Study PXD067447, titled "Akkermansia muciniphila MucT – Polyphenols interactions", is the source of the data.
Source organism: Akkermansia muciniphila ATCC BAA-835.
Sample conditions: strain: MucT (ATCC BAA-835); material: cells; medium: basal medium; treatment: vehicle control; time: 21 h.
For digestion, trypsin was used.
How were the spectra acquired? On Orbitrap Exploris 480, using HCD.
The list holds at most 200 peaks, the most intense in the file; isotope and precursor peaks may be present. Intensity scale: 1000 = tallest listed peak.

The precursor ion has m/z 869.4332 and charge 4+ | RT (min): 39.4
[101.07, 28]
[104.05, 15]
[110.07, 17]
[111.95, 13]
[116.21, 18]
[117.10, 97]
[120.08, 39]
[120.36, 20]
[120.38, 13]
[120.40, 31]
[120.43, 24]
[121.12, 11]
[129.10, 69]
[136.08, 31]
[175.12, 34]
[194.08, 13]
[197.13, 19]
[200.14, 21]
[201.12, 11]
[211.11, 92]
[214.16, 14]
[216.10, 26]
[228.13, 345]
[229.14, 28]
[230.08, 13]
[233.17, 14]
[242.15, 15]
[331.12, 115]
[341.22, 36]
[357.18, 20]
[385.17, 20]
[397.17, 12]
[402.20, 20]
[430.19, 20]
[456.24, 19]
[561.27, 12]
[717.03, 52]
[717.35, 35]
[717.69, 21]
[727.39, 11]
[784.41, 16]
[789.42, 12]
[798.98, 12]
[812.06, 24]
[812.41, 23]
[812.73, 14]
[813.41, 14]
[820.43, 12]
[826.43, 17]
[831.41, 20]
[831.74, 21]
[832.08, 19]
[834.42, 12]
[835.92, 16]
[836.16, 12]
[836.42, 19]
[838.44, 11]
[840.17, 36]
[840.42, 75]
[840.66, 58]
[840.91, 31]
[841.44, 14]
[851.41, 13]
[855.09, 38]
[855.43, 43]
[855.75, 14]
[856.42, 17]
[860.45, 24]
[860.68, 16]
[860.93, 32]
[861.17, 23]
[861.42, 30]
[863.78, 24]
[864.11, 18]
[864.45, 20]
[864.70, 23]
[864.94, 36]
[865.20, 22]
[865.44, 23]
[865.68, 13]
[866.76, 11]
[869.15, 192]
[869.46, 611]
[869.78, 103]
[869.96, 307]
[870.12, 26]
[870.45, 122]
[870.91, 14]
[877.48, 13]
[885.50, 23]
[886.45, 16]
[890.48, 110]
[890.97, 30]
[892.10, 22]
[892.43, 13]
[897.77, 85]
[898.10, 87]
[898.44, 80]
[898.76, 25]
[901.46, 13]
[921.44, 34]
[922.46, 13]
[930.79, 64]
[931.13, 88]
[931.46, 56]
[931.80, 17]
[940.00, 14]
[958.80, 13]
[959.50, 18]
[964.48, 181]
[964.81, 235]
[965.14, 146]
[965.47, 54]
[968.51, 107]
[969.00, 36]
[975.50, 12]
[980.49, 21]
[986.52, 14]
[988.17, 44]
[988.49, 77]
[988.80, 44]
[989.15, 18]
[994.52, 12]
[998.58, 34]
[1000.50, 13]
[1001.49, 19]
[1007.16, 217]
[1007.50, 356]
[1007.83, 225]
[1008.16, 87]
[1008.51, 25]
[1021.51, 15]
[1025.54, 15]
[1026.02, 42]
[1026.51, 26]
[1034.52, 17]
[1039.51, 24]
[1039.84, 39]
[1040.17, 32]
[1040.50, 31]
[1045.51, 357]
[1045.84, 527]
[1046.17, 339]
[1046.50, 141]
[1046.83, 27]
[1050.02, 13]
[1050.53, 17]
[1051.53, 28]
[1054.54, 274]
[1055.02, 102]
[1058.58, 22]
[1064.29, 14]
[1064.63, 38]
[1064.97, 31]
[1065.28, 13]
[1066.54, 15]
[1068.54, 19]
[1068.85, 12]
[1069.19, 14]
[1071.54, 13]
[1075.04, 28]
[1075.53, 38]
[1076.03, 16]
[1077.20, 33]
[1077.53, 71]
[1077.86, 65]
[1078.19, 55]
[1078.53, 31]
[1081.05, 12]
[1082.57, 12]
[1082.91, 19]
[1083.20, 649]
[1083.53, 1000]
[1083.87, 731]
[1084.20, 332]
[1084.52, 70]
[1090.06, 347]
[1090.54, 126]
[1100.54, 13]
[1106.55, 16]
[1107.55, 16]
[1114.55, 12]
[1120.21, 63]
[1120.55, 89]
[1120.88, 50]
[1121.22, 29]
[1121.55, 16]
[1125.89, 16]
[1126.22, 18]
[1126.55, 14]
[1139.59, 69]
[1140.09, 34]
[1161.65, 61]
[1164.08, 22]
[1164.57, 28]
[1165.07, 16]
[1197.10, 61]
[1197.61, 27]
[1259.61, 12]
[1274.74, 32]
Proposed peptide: VQLDGATVQEAVDYLRSQARTHDATAMTAAER [0.90]
PTMs: none; Chemical formula: C144H236N46O52S; Mass error: +2.3 ppm; Explained intensity: 56%; Bonds covered: 13 of 31; Source protein: Type II and III secretion system protein (Amuc_1638, B2UM14); Position in protein: 265-296; Species: Akkermansia muciniphila; Order not fixed by the main ion series: A11-D13, Y14-D23, A24-E31
Annotation:
101.07	imm. Q
104.05	imm. M
110.07	imm. H
136.08	imm. Y
175.12	y1
200.14	a2
201.12	int TV
211.11	b2-NH3
214.16	int QL-CO
216.10	int SQ
228.13	b2
229.14	b2 isotope
242.15	int QL
341.22	b3
357.18	int QLD
456.24	b4
717.03	y19+++
717.35	y19+++ isotope
717.69	y19+++ 2nd isotope
784.41	b8
812.06	y22+++
855.09	y23+++
855.43	y23+++ isotope
864.94	precursor-H2O++++
865.20	precursor-H2O++++ isotope
897.77	y24+++
898.10	y24+++ isotope
898.44	y24+++ 2nd isotope
898.76	y24+++ 3rd isotope
921.44	y9
930.79	y25+++
931.13	y25+++ isotope
931.46	y25+++ 2nd isotope
931.80	y25+++ 3rd isotope
964.48	y26+++
964.81	y26+++ isotope
965.14	y26+++ 2nd isotope
965.47	y26+++ 3rd isotope
988.17	y27+++
1007.16	y28+++
1007.50	y28+++ isotope
1007.83	y28+++ 2nd isotope
1008.16	y28+++ 3rd isotope
1045.51	y29+++
1045.84	y29+++ isotope
1046.17	y29+++ 2nd isotope
1046.50	y29+++ 3rd isotope
1066.54	y19-NH3++
1075.04	y19++
1075.53	y19++ isotope
1076.03	y19++ 2nd isotope
1083.20	y30+++
1083.53	y30+++ isotope
1083.87	y30+++ 2nd isotope
1084.20	y30+++ 3rd isotope
1125.89	y31+++
1126.22	y31+++ isotope
1126.55	y31+++ 2nd isotope